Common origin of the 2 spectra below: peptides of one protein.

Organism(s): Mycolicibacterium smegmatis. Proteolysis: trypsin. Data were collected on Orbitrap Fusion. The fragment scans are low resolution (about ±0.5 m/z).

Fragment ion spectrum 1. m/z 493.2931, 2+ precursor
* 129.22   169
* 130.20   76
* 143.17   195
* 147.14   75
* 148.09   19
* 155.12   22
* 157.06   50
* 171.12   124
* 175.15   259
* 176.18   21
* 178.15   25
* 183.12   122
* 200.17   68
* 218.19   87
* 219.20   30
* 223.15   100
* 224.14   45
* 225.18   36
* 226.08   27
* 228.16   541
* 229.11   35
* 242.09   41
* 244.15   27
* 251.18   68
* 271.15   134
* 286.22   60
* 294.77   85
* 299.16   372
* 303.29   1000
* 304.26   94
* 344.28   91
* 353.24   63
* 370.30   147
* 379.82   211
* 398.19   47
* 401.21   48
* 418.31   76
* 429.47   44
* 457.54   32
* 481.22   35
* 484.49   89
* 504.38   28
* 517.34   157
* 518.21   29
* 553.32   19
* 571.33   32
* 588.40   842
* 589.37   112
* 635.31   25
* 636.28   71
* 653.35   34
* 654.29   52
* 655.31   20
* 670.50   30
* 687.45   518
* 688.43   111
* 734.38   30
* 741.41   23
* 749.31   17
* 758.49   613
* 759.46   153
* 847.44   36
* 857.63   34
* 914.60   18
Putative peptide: AGVAVAVDKR
Match probability: 0.99
Runners-up: none close
Marked peaks:
  129.22 b2
  157.06 y1-H2O
  175.15 y1
  200.17 a3
  228.16 b3
  271.15 a4
  294.77 y5^2
  299.16 b4
  303.29 y2
  344.28 y6^2
  370.30 a5
  379.82 y7^2
  398.19 b5
  401.21 y3-NH3
  418.31 y3
  429.47 y8^2
  484.49 prec-H2O^2
  517.34 y4
  518.21 y4+i
  571.33 y5-NH3
  588.40 y5
  589.37 y5+i
  670.50 y6-NH3
  687.45 y6
  688.43 y6+i
  741.41 y7-NH3
  758.49 y7
  759.46 y7+i
  857.63 y8
  914.60 y9

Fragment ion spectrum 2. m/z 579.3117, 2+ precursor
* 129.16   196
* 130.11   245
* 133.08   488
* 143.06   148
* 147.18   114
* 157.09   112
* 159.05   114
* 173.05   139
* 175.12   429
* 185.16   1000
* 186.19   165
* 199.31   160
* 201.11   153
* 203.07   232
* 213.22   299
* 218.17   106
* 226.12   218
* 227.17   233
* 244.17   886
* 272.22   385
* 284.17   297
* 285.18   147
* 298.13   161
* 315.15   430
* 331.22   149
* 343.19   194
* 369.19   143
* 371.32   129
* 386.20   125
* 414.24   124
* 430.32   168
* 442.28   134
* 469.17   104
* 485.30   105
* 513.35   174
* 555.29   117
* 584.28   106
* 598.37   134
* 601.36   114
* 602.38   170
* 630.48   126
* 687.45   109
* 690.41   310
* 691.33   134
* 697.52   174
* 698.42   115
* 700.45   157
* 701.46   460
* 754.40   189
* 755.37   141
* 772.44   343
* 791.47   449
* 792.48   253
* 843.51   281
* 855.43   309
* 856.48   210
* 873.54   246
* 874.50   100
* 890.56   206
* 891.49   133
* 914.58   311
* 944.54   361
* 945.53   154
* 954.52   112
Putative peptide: DQAAAAAEVLAK
Match probability: 0.99
Runners-up: none close
Marked peaks:
  129.16 y1-H2O
  130.11 y1-NH3
  147.18 y1
  201.11 y2-NH3
  218.17 y2
  226.12 b2-H2O
  227.17 b2-NH3
  244.17 b2
  298.13 b3-NH3
  315.15 b3
  331.22 y3
  369.19 b4-NH3
  386.20 b4
  430.32 y4
  630.48 y6
  701.46 y7
  772.44 y8
  843.51 y9
  914.58 y10

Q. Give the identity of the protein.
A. Phosphoglycerate mutase (MSMEI_4467, I7GCI6).

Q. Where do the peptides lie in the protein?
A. DQAAAAAEVLAK (36-47), AGVAVAVDKR (72-81).

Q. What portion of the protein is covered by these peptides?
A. 22 out of 226 residues (10%).